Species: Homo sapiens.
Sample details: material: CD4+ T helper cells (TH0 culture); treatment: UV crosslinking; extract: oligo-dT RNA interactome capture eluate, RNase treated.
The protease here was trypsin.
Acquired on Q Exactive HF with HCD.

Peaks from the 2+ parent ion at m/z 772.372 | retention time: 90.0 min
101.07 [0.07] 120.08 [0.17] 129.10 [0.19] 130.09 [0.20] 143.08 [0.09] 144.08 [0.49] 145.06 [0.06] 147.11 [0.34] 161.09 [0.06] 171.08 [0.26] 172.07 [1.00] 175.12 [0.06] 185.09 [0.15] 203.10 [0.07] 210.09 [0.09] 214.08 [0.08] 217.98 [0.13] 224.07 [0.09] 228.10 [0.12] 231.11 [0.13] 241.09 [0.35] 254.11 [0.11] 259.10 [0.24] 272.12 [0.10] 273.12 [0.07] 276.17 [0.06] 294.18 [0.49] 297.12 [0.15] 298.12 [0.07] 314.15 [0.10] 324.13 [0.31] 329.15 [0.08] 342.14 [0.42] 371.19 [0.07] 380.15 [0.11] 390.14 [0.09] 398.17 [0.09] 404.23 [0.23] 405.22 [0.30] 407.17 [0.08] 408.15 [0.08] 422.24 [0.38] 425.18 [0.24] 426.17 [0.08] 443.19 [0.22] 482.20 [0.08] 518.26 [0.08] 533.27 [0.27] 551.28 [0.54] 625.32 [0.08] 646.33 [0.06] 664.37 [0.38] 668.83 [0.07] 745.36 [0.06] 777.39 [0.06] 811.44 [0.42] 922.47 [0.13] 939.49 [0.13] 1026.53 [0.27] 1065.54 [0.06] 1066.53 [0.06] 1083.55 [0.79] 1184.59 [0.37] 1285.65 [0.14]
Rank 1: [Carbamidomethyl]-GGSTTGSQFLEQFK (prob. 0.75)
Measured neutral mass: 1542.729 Da
Peak identities: 101.07 (Imm-Q) | 120.08 (Imm-F) | 129.10 (y1-H2O) | 130.09 (y1-NH3) | 144.08 (a2) | 145.06 (int(GS)) | 147.11 (y1) | 172.07 (b2) | 185.09 (int(TT-H2O)) | 203.10 (int(TT)) | 231.11 (a3) | 241.09 (b3-H2O) | 259.10 (b3) | 273.12 (int(GSQ)) | 276.17 (y2-H2O) | 294.18 (y2) | 342.14 (b4-H2O) | 371.19 (int(LEQ)) | 404.23 (y3-H2O) | 405.22 (y3-NH3) | 422.24 (y3) | 443.19 (b5-H2O) | 518.26 (int(QFLE)) | 533.27 (y4-H2O) | 551.28 (y4) | 664.37 (y5) | 811.44 (y6) | 922.47 (y7-NH3) | 939.49 (y7) | 1026.53 (y8) | 1065.54 (y9-H2O) | 1083.55 (y9) | 1184.59 (y10) | 1285.65 (y11)